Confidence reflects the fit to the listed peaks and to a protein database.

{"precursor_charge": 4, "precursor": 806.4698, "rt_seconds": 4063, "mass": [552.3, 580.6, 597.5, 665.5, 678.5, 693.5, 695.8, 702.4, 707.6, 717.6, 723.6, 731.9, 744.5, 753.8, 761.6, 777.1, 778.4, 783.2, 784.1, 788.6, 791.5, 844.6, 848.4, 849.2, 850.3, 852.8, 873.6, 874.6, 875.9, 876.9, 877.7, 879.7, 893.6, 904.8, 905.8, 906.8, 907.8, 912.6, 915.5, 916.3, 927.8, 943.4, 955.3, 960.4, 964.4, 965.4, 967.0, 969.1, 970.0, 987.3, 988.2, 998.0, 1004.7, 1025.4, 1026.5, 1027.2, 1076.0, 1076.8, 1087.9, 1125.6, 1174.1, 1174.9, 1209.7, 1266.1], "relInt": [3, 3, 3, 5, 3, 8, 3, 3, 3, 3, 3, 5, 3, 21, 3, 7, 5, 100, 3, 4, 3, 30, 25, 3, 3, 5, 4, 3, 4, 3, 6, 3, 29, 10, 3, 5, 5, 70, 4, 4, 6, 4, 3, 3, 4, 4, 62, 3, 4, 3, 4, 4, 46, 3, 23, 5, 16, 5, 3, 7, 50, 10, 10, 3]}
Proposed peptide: LVIYGFLAPVVNELPIEGVKKQLVSVIER
Assignment confidence: 99%
Mods: none
Chemical formula: C152H252N36O40
Calculated monoisotopic mass: 3221.8792 Da
Precursor mass error: -9.0 ppm
Intensity explained: 69%
Cleavages seen: 13 of 28
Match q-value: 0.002
Organism: Bacillus subtilis
Precursor neutral mass: 3221.850 Da
Residues whose order the peaks leave open: L1-V2, P9-V10, P15-L23, V24-R29
Peaks accounted for: 693.5: b6+; 702.4: y6+; 783.2: y21+++; 844.6: y23+++; 848.4: y15++; 893.6: y24+++; 904.8: y16++; 912.6: y25+++; 967.0: y26+++; 969.1: y17++; 1004.7: y27+++; 1026.5: y18++; 1076.0: y19++; 1174.1: y21++; 1209.7: y22++

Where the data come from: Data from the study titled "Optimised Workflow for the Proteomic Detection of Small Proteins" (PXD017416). Species: Bacillus subtilis subsp. subtilis str. 168. Digestion was done with trypsin. Fragmentation was carried out by CID. The fragment scans are low resolution (about ±0.5 m/z).